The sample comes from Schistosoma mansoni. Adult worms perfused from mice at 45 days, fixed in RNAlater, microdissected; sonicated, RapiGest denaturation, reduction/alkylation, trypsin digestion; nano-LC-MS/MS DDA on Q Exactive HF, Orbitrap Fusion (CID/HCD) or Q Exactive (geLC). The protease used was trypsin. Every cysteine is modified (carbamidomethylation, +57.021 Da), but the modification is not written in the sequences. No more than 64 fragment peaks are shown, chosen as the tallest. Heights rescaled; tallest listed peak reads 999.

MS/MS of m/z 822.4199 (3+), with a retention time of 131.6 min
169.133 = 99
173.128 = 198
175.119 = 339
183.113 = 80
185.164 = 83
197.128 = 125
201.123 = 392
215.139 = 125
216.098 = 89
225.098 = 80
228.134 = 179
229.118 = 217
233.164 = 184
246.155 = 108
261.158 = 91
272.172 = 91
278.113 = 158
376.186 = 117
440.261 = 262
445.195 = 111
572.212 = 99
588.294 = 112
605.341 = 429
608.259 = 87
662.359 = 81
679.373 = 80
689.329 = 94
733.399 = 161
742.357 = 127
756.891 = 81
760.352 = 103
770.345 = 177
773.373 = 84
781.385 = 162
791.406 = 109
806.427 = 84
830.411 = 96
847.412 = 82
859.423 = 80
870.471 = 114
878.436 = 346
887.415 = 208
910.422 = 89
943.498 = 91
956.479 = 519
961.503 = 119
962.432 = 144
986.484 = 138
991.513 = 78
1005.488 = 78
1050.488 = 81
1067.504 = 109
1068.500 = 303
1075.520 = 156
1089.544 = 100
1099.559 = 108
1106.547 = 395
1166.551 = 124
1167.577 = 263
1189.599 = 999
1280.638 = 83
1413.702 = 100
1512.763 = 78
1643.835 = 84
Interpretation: LAINHFHQLDILVNNAGCM(ox)IR
Estimated probability: 0.90
PTMs: oxidation on M19; Theoretical neutral mass: 2464.2468 Da; Mass error: -3.6 ppm; Cleavages seen: 5 of 20; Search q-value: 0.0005; Observed mass: 2464.238 Da; Stretches of unproven order: L1-Q8, L9-D10, V13-M19
Marked peaks: 1189.599 b10, 175.119 y1, 1167.577 y20-H2O++, 887.415 y8-CH4SO, 1075.520 y18-H2O++, 986.484 y9-CH4SO, 961.503 b8, 588.294 y5-CH4SO, 1089.544 b19++, 943.498 b8-H2O, 806.427 b14-NH3++, 773.373 y7-CH4SO, 1050.488 y9